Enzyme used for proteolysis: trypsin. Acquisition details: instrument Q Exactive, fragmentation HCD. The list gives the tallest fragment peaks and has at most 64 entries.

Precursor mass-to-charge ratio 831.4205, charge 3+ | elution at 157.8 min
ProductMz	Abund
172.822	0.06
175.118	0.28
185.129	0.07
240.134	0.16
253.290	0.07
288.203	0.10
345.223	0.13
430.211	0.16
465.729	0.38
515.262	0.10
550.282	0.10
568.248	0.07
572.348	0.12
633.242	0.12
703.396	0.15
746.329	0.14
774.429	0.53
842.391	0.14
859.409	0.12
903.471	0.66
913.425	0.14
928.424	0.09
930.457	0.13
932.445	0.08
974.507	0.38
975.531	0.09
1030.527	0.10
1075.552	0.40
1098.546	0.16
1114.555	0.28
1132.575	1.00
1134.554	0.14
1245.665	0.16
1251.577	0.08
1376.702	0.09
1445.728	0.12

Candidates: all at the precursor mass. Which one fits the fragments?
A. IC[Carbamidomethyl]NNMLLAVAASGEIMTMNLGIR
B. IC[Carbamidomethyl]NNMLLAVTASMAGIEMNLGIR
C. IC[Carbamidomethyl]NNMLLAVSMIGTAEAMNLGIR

Pick C, IC[Carbamidomethyl]NNMLLAVSMIGTAEAMNLGIR. Per candidate, the matched b and y ions number 9 for A, 9 for B and 16 for C.

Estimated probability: 0.99
Identified fragments: y1 (175.118), internal LA (185.129), y2 (288.203), y3 (345.223), internal AMNL (430.211), y5 (572.348), b5 (633.242), y6 (703.396), b6 (746.329), y7 (774.429), b7-NH3 (842.391), b7 (859.409), y8 (903.471), b8-NH3 (913.425), b8 (930.457), y9 (974.507), y10 (1075.552), b10-H2O (1098.546), y11-H2O (1114.555), y11 (1132.575), y12 (1245.665), y13 (1376.702), y14-H2O (1445.728)